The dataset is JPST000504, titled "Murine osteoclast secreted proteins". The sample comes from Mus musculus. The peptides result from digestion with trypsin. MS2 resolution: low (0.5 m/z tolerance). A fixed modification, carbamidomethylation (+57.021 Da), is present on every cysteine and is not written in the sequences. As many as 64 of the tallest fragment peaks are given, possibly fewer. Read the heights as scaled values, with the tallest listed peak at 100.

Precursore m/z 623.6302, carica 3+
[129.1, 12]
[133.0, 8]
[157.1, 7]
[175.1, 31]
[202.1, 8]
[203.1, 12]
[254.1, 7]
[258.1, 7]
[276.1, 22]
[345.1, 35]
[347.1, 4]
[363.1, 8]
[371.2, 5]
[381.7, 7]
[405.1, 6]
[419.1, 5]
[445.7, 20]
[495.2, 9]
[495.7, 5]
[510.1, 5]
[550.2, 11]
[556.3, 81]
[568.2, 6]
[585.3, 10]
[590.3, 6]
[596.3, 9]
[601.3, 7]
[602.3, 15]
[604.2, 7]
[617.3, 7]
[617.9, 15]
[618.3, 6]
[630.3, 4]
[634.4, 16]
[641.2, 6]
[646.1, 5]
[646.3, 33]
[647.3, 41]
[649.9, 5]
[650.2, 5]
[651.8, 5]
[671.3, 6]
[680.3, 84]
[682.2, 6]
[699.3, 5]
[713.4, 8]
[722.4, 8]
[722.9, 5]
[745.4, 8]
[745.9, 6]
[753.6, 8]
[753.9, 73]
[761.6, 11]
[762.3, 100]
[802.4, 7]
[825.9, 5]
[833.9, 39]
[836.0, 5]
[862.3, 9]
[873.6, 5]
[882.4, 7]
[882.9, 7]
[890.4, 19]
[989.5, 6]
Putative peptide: DSCM(ox)GTLVVKN(deam)GGKEEK, probability 99%
Modified residues: oxidation on M4 and deamidation on N11
Elemental formula: C75H129N21O30S2
Error: +1.7 ppm
Explained intensity: 70%
Bonds covered: 12 of 16
Protein match: Complement C3 (C3, Q2UVX4)
Precursor neutral mass: 1867.869 Da
Fragment matches:
[129.1, 12] (y1-H2O)
[133.0, 8] (?)
[157.1, 7] (?)
[175.1, 31] (a2)
[202.1, 8] (?)
[203.1, 12] (b2)
[254.1, 7] (?)
[258.1, 7] (y2-H2O)
[276.1, 22] (y2)
[345.1, 35] (b3-H2O)
[347.1, 4] (?)
[363.1, 8] (b3)
[371.2, 5] (?)
[381.7, 7] (y7++)
[405.1, 6] (?)
[419.1, 5] (?)
[445.7, 20] (y8++)
[495.2, 9] (y9++)
[495.7, 5] (?)
[510.1, 5] (b4)
[550.2, 11] (?)
[556.3, 81] (y15+++)
[568.2, 6] (?)
[585.3, 10] (y16+++)
[590.3, 6] (y5)
[596.3, 9] (?)
[601.3, 7] (y11++)
[602.3, 15] (?)
[604.2, 7] (?)
[617.3, 7] (?)
[617.9, 15] (prec-H2O+++)
[618.3, 6] (?)
[630.3, 4] (y6-NH3)
[634.4, 16] (?)
[641.2, 6] (?)
[646.1, 5] (?)
[646.3, 33] (?)
[647.3, 41] (y6)
[649.9, 5] (?)
[650.2, 5] (b6-H2O)
[651.8, 5] (y12++)
[671.3, 6] (?)
[680.3, 84] (y13++)
[682.2, 6] (?)
[699.3, 5] (?)
[713.4, 8] (?)
[722.4, 8] (?)
[722.9, 5] (?)
[745.4, 8] (?)
[745.9, 6] (?)
[753.6, 8] (?)
[753.9, 73] (y14++)
[761.6, 11] (?)
[762.3, 100] (y7)
[802.4, 7] (?)
[825.9, 5] (?)
[833.9, 39] (y15++)
[836.0, 5] (?)
[862.3, 9] (b8-H2O or b16++)
[873.6, 5] (?)
[882.4, 7] (?)
[882.9, 7] (?)
[890.4, 19] (y8)
[989.5, 6] (y9)